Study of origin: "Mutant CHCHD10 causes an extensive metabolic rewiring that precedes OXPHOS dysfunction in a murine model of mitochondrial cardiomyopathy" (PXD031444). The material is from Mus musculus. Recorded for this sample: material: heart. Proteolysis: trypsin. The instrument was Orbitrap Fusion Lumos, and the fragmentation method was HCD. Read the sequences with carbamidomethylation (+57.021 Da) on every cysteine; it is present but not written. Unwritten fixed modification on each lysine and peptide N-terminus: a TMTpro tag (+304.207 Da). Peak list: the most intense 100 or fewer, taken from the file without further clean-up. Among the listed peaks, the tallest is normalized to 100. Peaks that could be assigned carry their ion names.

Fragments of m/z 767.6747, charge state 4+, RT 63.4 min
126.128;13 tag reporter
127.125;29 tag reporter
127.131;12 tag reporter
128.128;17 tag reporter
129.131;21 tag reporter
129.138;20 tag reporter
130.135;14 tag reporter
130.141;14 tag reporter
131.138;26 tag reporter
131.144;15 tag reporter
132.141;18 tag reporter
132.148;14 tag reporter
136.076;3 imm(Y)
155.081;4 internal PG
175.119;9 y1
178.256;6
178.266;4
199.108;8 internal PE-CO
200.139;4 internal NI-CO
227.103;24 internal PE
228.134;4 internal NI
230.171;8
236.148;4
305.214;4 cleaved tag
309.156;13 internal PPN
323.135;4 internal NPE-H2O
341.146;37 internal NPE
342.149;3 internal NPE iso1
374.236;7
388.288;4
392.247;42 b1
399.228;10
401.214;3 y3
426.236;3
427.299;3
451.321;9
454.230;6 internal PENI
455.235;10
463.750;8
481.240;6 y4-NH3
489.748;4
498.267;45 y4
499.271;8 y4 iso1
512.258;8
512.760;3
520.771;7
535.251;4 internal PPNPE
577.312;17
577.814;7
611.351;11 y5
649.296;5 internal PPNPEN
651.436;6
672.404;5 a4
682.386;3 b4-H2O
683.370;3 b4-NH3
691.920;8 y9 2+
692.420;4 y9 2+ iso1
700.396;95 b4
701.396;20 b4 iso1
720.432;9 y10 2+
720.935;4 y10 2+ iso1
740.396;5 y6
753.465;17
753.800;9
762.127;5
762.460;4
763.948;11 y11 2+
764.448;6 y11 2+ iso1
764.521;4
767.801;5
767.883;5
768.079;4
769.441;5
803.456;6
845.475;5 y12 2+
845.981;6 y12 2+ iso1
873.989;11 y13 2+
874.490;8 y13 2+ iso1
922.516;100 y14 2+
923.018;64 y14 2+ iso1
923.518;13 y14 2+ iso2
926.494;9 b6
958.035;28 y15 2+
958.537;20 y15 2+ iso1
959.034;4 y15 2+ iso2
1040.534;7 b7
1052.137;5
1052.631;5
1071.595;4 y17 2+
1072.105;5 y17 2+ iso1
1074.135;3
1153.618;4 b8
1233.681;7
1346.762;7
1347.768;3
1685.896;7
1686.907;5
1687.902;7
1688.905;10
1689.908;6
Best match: SPPNPENIAPGYSGPLKEIPPER
Confidence in the match: 0.99
Mass error: +2.0 ppm; Intensity explained: 78%; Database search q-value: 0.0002; Protein: Myozenin-2 (Myoz2, Q9JJW5); Order not shown by the fragments: P2-N4, P5-E6, P15-K17, P21-E22